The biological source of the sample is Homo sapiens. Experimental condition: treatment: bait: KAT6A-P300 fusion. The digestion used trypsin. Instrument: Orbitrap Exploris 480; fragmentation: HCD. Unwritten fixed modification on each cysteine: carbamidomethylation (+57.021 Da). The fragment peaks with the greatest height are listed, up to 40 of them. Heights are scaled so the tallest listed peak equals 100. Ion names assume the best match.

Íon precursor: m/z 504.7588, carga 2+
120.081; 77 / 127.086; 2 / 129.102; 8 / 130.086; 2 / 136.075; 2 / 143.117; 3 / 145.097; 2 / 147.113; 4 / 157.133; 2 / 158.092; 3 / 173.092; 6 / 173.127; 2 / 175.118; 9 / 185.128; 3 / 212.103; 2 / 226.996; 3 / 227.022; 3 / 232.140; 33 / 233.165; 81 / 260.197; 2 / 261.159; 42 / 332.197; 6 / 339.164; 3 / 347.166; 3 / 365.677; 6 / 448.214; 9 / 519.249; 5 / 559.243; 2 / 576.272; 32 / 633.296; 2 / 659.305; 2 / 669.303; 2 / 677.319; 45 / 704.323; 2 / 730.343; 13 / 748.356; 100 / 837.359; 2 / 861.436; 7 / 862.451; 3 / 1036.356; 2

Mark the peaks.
{"175.12": "y1", "232.14": "y2", "347.17": "y3", "448.21": "y4", "519.25": "y5", "576.27": "y6", "677.32": "y7", "339.16": "y7++", "748.36": "y8", "861.44": "y9", "261.16": "b2", "332.20": "b3", "158.09": "y1-NH3", "559.24": "y6-NH3", "659.31": "y7-H2O", "730.34": "y8-H2O", "365.68": "y8-H2O++", "233.17": "a2", "145.10": "internal AT-CO", "157.13": "internal LA-CO", "173.09": "internal AT", "185.13": "internal LA", "120.08": "immonium F"}

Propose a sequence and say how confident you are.
* FLATGATDGR	firm

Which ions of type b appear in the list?
b2 and b3.

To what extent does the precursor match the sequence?
Calc. m/z 504.7591, error -0.6 ppm.

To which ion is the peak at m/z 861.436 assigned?
The identity of the m/z 861.436 peak is y9: the last 9 residues (LATGATDGR), charge 1+.